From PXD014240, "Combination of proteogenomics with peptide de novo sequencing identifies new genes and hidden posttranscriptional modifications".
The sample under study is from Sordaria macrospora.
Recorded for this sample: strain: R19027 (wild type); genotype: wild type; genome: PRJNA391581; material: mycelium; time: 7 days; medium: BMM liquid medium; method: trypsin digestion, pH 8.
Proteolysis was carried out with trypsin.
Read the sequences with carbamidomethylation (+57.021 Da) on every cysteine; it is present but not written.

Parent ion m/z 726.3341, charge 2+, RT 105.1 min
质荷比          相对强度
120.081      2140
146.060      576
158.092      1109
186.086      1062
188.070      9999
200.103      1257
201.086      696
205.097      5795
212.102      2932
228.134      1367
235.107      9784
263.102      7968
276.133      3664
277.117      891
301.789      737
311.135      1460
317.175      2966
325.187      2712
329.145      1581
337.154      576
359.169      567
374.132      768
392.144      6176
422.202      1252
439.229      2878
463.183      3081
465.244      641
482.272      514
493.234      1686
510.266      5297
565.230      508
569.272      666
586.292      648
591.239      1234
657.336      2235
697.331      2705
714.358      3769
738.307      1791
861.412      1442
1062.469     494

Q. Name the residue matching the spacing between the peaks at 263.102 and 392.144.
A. The difference is 129.042, which corresponds to glutamate (E), residue mass 129.043.

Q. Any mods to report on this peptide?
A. None to report.

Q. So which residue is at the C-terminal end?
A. That is tryptophan (W).

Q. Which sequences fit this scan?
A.
* DFEAQFPNLNAW [99%]

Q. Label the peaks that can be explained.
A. {"235.107": "a2", "263.102": "b2", "392.144": "b3", "205.097": "y1", "510.266": "PNLNA internal", "714.358": "y6", "276.133": "y2", "463.183": "b4", "212.102": "PN internal", "439.229": "PNLN internal", "325.187": "PNL internal", "697.331": "y6-NH3", "120.081": "imm F", "738.307": "b6", "329.145": "EAQ internal", "311.135": "EAQ-H2O internal", "861.412": "y7", "228.134": "NL internal", "200.103": "AQ internal", "591.239": "b5", "158.092": "NA-CO internal", "186.086": "NA internal", "277.117": "FE internal", "374.132": "b3-H2O", "201.086": "EA internal", "359.169": "FPN internal", "1062.469": "b9"}

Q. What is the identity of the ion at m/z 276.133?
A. The signal at m/z 276.133 is annotated y2: the last 2 residues (AW), charge 1+.

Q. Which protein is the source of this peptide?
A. Glutathione S-transferase (SMACR_04477, A0A8S9A1Q6), residues 190 to 201.